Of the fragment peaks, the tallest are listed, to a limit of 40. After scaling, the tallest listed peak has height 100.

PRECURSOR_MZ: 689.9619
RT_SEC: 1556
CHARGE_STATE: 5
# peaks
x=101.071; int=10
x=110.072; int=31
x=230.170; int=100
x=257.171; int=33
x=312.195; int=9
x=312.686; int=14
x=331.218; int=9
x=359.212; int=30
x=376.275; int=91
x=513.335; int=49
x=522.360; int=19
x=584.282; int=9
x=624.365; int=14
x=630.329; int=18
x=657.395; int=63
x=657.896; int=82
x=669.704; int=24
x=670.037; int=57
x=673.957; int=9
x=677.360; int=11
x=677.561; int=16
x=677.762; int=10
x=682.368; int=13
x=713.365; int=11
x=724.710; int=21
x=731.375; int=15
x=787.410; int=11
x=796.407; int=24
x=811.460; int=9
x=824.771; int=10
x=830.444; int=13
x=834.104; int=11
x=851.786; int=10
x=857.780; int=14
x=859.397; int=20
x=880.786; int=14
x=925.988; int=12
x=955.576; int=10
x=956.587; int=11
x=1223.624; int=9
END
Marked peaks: y1 +K(tmt) at 376.275 | y2 +H at 513.335 | y2++ at 257.171 | b3 +(tmt)-DK(succ)G at 630.329 | b4 +T at 731.375 | b5 +V at 830.444 | b14+++ at 724.710 | b16+++ +SQ at 796.407 | b17+++ +L at 834.104 | b18+++ +A at 857.780 | y3-NH3 at 624.365 | y3-NH3++ at 312.686 | y5-CH4SO at 811.460 | b4-H2O at 713.365 | imm Q at 101.071 | imm H at 110.072 | cleaved tag at 230.170
Ranking:
1. (tmt)-DK(succ)GTVQTEEK(tmt)PREDSQLASM(ox)QHK(tmt): outside chance
2. (tmt)-DK(succ)GTVQTEEK(tmt)P(ox)REDSQLASMQHK(tmt): outside chance
Too few site-determining ions to place the modification firmly.
Neutral mass: 3444.773 Da

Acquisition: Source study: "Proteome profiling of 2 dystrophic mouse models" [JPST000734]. The sample under study is from Mus musculus. Sample details: strain: C57BL/6 background; material: tibialis anterior muscle; health: mixed: healthy and Duchenne muscular dystrophy models; multiplexed genotypes: wild type, mdx, mdx52 (3 mice each); fraction: IEF fraction 57. The digest was prepared with trypsin. The instrument in this experiment was Q Exactive; ions were fragmented by HCD.